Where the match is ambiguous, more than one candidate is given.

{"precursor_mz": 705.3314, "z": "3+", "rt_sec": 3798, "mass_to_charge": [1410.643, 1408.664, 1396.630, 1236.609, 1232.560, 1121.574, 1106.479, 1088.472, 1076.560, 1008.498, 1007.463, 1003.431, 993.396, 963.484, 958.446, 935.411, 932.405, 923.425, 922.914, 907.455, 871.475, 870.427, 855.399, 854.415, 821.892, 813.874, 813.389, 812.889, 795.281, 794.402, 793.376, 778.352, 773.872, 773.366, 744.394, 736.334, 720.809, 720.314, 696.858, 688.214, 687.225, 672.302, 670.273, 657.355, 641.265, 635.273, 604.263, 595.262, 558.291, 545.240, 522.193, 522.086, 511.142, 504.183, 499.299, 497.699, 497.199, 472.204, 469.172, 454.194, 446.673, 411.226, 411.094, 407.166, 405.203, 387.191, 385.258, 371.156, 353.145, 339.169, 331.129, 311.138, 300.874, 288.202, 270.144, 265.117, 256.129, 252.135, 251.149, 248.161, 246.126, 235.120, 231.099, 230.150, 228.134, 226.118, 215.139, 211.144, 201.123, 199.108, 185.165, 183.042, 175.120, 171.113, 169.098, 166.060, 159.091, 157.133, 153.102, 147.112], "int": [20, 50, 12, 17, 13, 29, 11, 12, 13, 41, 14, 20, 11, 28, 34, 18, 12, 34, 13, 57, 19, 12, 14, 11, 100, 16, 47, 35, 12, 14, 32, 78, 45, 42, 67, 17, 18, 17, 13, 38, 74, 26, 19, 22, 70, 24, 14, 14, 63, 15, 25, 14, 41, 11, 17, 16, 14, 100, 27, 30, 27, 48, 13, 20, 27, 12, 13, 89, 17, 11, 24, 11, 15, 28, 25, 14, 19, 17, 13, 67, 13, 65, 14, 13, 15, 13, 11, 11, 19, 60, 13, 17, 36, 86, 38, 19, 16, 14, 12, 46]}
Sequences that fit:
- TPASDPHGDN(deam)LTYSVFYTK (almost certain)
Formula: C95H136N22O33
Cleavages seen: 15 of 18
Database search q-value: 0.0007
Residues the ladder does not order: T1-P2, S4-D5, G8-D9
Fragment matches:
m/z 147.112: y1
m/z 248.161: y2
m/z 411.226: y3
m/z 558.291: y4
m/z 657.355: y5
m/z 744.394: y6
m/z 907.455: y7
m/z 1008.498: y8
m/z 1121.574: y9
m/z 1236.609: y10
m/z 1408.664: y12
m/z 773.366: y13²⁺
m/z 821.892: y14²⁺
m/z 922.914: y16²⁺
m/z 958.446: y17²⁺
m/z 199.108: b2
m/z 270.144: b3
m/z 472.204: b5
m/z 993.396: b10
m/z 497.199: b10²⁺
m/z 1106.479: b11
m/z 604.263: b12²⁺
m/z 230.150: y2-H2O
m/z 812.889: y14-H2O²⁺
m/z 813.389: y14-NH3²⁺
m/z 252.135: b3-H2O
m/z 339.169: b4-H2O
m/z 454.194: b5-H2O
m/z 1088.472: b11-H2O
m/z 595.262: b12-H2O²⁺
m/z 720.314: b14-H2O²⁺
m/z 720.809: b14-NH3²⁺
m/z 171.113: a2
m/z 169.098: internal PA
m/z 215.139: internal LT
m/z 235.120: internal PH
m/z 256.129: internal PAS
m/z 265.117: internal TY
m/z 311.138: internal FY
m/z 371.156: internal PASD
m/z 407.166: internal DPHG
m/z 522.193: internal PHGDN(deam)
m/z 497.699: b10²⁺+i
m/z 773.872: y13²⁺+i

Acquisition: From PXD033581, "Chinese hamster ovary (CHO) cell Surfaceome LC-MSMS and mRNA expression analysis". The biological source of the sample is Cricetulus griseus. The sample: strain: CHO cells; material: cells; extract: cell surface capture N-glycopeptides (biotin hydrazide, streptavidin, PNGaseF release). Proteins were digested with trypsin. Spectrometer: Q Exactive HF-X.